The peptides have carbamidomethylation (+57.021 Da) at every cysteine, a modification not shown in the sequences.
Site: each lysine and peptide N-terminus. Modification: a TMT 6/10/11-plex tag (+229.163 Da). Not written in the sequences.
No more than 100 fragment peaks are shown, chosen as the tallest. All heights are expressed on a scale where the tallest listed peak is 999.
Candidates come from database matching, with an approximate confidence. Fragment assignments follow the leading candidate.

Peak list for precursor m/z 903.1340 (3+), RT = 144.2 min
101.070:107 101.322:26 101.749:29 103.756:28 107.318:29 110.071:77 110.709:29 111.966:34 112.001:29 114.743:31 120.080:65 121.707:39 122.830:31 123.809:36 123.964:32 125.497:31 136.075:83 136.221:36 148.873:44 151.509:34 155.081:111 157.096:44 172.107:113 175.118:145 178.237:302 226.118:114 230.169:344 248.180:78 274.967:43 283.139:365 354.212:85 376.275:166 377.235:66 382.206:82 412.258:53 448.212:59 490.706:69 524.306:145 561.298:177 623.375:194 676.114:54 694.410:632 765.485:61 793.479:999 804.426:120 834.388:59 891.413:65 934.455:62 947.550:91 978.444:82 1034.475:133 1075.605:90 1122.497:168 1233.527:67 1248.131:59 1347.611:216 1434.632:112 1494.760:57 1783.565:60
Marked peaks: b5 793.48, b4 694.41, PGQ internal 283.14, tag ion 230.17, y14 1347.61, b3 623.38, y5 561.30, y12 1122.50, b2 524.31, y1 175.12, PQ internal 226.12, y15 1434.63, PG internal 155.08, immonium Q 101.07, b7 947.55, b8 1075.61, VPGQ internal 382.21, y10 978.44, y13-17 1233.53, b1 377.24, immonium F 120.08, y9 891.41, a5 765.49, y8 834.39, y4 448.21
Proposed peptide: FFVAVPGQVVSPQSGSGGTDLTGDR
Confidence: 99%
Modifications: only the fixed ones
Share of listed intensity explained: 68%
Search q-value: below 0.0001
Observed mass: 2706.380 Da
Order not fixed by the main ion series: P6-G7, P12-Q13, S14-G15, G18-D20, T22-D24

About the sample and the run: The material is from Felis catus. Protease: trypsin. Which instrument? Orbitrap Fusion Lumos.